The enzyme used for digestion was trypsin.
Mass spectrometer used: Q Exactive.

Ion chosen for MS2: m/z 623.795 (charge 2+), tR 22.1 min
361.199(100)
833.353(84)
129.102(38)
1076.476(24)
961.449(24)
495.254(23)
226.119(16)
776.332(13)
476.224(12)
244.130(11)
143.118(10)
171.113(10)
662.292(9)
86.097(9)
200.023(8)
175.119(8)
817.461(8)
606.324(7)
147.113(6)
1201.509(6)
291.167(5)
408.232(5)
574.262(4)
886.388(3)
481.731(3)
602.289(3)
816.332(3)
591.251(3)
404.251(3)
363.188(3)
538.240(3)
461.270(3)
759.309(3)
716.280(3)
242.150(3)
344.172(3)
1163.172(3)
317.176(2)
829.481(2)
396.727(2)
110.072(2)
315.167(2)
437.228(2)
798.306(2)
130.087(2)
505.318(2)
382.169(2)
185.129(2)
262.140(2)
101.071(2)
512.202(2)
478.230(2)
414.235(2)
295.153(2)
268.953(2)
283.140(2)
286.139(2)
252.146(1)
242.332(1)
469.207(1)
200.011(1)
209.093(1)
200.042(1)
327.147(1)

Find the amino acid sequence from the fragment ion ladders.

Given a precursor m/z of 623.795 and a charge of 2+, the neutral mass equals 1245.575 Da.

The y-ion series, read from the C-terminus, with a start of 19.018 (water plus a proton):
y1 175.119: +156.101 = R
y2 361.199: +186.080 = W
y3 476.224: +115.025 = D
y4 591.251: +115.027 = D
y5 662.292: +71.041 = A
y6 776.332: +114.040 = N
y7 833.353: +57.021 = G
y8 961.449: +128.096 = K
y9 1076.476: +115.027 = D
Intact peptide (MH+) less the final y ion: 170.11 = maybe A + V, or G + L/I; order not shown

b series, reading in from the N-terminus, initial value a proton (1.007):
b2 171.113: +170.106 = maybe A + V, or G + L/I; order not shown
b3 286.139: +115.026 = D
b4 414.235: +128.096 = K
b ion 886.388: +472.153 = a stretch of undetermined residues
From the final b ion to the whole peptide (MH+ minus water): 342.18 = maybe R + W; order not shown

Putting the steps together: [gap 170.106]DKGNADDWR. This is not a full sequence.

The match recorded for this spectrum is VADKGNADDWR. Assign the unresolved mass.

The gap of 170.106 is VA, calculated 170.106.
Total: 1245.574 Da calculated, 1245.575 Da from the precursor.

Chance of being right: 0.99
Ion assignments: y2 at 361.20 | y7 at 833.35 | y9 at 1076.48 | y8 at 961.45 | y6 at 776.33 | y3 at 476.22 | int DK at 244.13 | a2 at 143.12 | b2 at 171.11 | y5 at 662.29 | y1 at 175.12 | y10++ at 574.26 | b9 at 886.39 | y7-NH3 at 816.33 | y4 at 591.25 | y6-NH3 at 759.31 | y2-NH3 at 344.17 | int ADK at 315.17 | b4 at 414.24 | b3 at 286.14